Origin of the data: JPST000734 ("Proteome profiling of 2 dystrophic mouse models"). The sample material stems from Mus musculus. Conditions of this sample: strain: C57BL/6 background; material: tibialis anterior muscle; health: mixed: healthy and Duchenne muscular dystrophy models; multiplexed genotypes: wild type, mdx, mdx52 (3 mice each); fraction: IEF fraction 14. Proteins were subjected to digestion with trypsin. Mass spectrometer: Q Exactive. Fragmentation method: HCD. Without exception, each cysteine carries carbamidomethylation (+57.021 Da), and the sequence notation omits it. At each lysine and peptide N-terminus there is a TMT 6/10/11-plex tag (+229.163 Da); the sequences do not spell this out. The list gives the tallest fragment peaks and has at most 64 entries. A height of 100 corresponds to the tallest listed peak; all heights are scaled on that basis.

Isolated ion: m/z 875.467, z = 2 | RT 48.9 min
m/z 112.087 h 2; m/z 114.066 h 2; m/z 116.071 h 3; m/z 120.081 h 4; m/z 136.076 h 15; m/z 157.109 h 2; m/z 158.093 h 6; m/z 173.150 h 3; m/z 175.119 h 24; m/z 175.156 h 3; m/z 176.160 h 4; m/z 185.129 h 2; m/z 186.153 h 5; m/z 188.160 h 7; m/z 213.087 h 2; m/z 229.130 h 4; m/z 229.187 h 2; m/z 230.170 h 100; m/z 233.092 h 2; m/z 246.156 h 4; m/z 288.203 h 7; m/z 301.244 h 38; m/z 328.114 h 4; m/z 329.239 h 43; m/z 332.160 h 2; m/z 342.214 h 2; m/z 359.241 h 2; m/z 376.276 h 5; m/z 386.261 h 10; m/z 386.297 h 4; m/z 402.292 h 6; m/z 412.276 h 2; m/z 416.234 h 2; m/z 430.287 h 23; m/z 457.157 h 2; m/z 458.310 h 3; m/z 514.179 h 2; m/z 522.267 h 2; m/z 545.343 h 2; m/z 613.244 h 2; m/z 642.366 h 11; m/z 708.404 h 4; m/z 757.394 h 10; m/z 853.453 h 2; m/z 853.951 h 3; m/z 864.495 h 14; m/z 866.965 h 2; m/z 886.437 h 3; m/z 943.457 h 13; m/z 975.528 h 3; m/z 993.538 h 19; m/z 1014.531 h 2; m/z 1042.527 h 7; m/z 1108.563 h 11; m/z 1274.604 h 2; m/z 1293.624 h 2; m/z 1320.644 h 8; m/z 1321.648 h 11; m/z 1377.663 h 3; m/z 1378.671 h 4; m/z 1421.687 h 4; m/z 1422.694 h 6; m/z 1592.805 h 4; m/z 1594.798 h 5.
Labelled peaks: 175.119 is y1 | 246.156 is y2 | 359.241 is y3 | 458.310 is y4 | 545.343 is y5 | 708.404 is y6 | 864.495 is y8 | 993.538 is y9 | 1108.563 is y10 | 1320.644 is y12 | 1421.687 is y13 | 329.239 is b1 | 430.287 is b2 | 642.366 is b4 | 757.394 is b5 | 886.437 is b6 | 943.457 is b7 | 1042.527 is b8 | 157.109 is y1-H2O | 158.093 is y1-NH3 | 229.130 is y2-NH3 | 342.214 is y3-NH3 | 975.528 is y9-H2O | 412.276 is b2-H2O | 1274.604 is b10-H2O | 301.244 is a1 | 402.292 is a2 | 1014.531 is a8 | 185.129 is internal IA | 213.087 is internal PD | 328.114 is internal PDD | 457.157 is internal PDDE | 514.179 is internal PDDEG | 613.244 is internal PDDEGV | 112.087 is Imm-R-NH3 | 136.076 is Imm-Y | 230.170 is whole tag | 1321.648 is y12+i | 1422.694 is y13+i
Best hit: VTPDDEGVYSVIAR - 99%
PTMs: only the fixed ones; Share of listed intensity explained: 82%; Bond coverage: 12 of 13; Protein match: Titin (Ttn, A2ASS6); Protein positions: 9783-9796; Taxon: Mus musculus; Measured neutral mass: 1748.919 Da; Cleavage: one end was not made by the enzyme; Residues whose order the peaks leave open: P3-D4